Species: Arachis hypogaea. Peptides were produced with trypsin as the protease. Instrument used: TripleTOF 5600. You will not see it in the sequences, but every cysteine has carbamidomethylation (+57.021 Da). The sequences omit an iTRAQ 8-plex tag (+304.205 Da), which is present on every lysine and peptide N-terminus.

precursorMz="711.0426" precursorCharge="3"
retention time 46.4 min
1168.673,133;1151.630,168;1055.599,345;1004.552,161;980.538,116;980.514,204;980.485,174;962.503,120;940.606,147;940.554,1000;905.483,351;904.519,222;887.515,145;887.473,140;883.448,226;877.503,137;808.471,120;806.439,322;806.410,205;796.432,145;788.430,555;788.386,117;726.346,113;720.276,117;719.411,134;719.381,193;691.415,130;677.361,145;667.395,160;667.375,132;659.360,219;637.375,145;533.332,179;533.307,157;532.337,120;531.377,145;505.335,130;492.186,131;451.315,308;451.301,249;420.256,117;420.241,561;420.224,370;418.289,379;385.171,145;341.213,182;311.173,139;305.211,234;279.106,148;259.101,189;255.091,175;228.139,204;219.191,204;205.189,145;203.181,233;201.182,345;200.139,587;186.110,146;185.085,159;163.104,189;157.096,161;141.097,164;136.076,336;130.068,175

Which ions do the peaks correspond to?
451.315 -> y1 +K; 667.395 -> y3 +SE; 796.432 -> y4 +E; 980.514 -> y6 +PS; 420.241 -> b1 +D; 533.332 -> b2 +L; 719.411 -> b3 +W; 806.439 -> b4 +S; 1004.552 -> b6 +VV; 1151.630 -> b7 +F; 962.503 -> y6-H2O; 788.430 -> b4-H2O; 505.335 -> a2; 691.415 -> a3; 305.211 -> whole tag

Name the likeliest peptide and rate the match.
* DLWSVVFPSESEK (confidence 99%)